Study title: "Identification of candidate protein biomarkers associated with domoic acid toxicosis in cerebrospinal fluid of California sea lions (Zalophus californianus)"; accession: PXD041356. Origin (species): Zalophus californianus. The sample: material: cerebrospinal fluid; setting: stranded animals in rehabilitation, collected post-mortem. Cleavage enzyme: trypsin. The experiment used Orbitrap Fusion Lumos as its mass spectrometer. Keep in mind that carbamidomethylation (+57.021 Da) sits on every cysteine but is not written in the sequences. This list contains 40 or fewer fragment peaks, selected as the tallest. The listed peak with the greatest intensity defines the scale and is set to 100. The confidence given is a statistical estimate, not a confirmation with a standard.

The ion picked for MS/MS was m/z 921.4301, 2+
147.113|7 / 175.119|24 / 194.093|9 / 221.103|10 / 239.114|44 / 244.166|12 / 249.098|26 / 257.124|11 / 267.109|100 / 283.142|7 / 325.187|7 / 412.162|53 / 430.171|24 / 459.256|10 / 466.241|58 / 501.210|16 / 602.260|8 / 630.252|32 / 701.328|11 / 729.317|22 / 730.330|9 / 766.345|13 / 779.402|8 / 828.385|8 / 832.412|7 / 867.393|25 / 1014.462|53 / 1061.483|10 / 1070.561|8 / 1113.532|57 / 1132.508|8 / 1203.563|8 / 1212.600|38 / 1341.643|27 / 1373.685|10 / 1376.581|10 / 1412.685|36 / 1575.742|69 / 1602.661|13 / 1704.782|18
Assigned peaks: 175.12 = y1, 239.11 = a2, 249.10 = b2-H2O, 267.11 = b2, 412.16 = b3-H2O, 430.17 = b3, 466.24 = y4, 501.21 = b4, 602.26 = a5, 630.25 = b5, 701.33 = a6, 729.32 = b6, 766.35 = y7, 828.39 = b7, 867.39 = y8, 1014.46 = y9, 1113.53 = y10, 1212.60 = y11, 1341.64 = y12, 1412.69 = y13, 1575.74 = y14, 1704.78 = y15
Candidate: HEYAEVVFTANDSGFR (99%)
Backbone bonds with an ion: 11 of 15; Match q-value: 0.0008; From protein: Transthyretin (TTR, A0A6J2BQ58); Protein positions: 108-123; Protein's organism: Zalophus californianus; Cleavage: one end was not made by the enzyme; Order not fixed by the main ion series: A10-D12, S13-F15